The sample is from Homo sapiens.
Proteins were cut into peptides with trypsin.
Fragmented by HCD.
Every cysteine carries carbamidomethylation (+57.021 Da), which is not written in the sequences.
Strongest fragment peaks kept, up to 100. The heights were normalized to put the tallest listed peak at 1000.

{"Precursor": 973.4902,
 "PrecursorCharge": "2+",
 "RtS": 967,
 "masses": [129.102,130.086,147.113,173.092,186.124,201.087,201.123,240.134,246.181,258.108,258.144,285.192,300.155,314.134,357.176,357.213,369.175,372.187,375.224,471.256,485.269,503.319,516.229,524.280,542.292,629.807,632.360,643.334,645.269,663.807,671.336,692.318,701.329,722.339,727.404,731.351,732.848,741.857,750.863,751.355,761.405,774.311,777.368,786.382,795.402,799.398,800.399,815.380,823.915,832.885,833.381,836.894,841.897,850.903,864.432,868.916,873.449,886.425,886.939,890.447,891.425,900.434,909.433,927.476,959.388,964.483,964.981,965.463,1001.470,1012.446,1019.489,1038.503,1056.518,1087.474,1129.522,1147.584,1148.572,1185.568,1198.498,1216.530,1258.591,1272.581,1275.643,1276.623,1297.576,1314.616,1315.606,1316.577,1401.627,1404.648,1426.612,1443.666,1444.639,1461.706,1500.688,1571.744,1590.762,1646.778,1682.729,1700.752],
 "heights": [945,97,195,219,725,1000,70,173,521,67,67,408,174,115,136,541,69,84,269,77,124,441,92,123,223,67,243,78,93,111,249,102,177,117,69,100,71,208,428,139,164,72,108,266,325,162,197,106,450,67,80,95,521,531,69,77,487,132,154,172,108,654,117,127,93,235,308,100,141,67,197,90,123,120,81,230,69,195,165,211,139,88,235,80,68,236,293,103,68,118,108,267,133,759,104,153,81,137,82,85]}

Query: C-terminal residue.
Residue: lysine (K).

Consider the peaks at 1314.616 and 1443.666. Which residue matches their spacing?
The gap comes to 129.050. The residue that fits is glutamate (E), residue mass 129.043.

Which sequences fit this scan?
AEVGKGEQKEEEEKEVK
Confidence: firm

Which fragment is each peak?
b2 201.087
y1-H2O 129.102
y12 1461.706
internal GK 186.124
b16^2+ 900.434
y3-H2O 357.213
b15^2+ 850.903
b15-H2O^2+ 841.897
y2 246.181
y15^2+ 873.449
y14^2+ 823.915
y4 503.319
internal VGK 285.192
y13^2+ 795.402
p-NH3^2+ 964.981
y3 375.224
b13 1443.666
b14^2+ 786.382
b7 671.336
y5 632.360
b12 1314.616
p-H2O^2+ 964.483
y10 1275.643
y9 1147.584
b6 542.292
a2 173.092
y8 1019.489
b11 1185.568
y1 147.113
b3 300.155
internal KE-H2O 240.134
y7 890.447
y6 761.405
b8 799.398
b14 1571.744
y8-H2O 1001.470
b4 357.176
b5 485.269
b6-H2O 524.280
b13^2+ 722.339
b16-H2O^2+ 891.425
y12^2+ 731.351
y1-NH3 130.086
internal KEEE 516.229
internal GKGE 372.187
internal EQ 258.108
internal KE 258.144
y10-NH3^2+ 629.807

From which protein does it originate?
Neurofilament medium polypeptide (NEFM, P07197), residues 694 to 710.

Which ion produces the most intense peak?
What appears at m/z 201.087 is b2, namely the first 2 residues (AE), charge 1+.